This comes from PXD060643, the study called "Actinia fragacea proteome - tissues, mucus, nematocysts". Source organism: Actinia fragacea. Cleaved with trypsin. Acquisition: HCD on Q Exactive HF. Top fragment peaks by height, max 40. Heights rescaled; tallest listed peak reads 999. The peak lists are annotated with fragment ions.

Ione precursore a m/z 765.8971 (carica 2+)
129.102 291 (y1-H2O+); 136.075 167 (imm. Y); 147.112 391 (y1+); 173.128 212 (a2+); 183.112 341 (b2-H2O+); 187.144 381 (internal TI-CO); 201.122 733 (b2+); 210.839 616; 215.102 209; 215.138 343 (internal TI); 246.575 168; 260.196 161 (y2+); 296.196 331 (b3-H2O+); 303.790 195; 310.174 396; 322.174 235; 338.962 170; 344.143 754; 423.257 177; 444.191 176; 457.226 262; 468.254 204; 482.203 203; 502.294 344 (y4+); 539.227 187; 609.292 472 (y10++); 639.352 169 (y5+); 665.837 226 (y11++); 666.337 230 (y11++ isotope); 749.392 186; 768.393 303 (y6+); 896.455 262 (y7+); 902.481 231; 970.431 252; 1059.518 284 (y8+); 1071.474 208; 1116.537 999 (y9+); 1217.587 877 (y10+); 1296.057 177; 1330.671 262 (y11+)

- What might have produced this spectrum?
  1. VTITGYQEHNQLK - confident, 99%

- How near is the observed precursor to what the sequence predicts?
  The theoretical value, m/z 765.8992, yields a relative error of -2.7 ppm.

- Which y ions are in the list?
  y1, y2, y4, y5, y6, y7, y8, y9, y10 and y11.

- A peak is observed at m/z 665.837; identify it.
  At m/z 665.837: y11++, corresponding to the last 11 residues (ITGYQEHNQLK), charge 2+.